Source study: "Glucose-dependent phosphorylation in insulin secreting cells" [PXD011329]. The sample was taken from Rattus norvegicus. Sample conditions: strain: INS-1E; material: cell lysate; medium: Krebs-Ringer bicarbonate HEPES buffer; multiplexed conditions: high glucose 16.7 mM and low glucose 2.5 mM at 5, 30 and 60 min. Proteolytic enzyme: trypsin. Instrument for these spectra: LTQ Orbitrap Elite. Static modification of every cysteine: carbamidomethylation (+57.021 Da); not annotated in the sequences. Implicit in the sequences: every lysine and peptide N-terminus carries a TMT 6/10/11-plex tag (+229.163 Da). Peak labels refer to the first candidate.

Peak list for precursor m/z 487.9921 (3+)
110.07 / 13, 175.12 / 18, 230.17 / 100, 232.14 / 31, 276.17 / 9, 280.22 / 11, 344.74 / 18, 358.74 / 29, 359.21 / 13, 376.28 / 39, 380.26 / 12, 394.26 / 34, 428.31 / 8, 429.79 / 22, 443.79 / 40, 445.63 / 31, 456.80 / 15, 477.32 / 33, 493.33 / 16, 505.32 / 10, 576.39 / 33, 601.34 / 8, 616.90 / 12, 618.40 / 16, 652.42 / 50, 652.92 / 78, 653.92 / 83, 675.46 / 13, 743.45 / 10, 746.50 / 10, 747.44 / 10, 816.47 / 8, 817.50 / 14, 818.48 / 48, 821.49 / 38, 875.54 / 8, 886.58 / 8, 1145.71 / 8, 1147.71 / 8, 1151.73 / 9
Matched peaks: 376.28 (y1) | 477.32 (y2) | 576.39 (y3) | 675.46 (y4) | 746.50 (y5) | 875.54 (y6) | 358.74 (b2^2) | 394.26 (b3^2) | 886.58 (b4) | 443.79 (b4^2) | 493.33 (b5^2) | 230.17 (cleaved tag)
Proposed sequence: KEAVVTK
Chance of being right: 99%
PTMs: only the fixed ones | Theoretical neutral mass: 1460.9535 Da | Mass error: +0.7 ppm | Bonds covered: 6 of 6 | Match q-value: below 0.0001 | Order taken from the database: none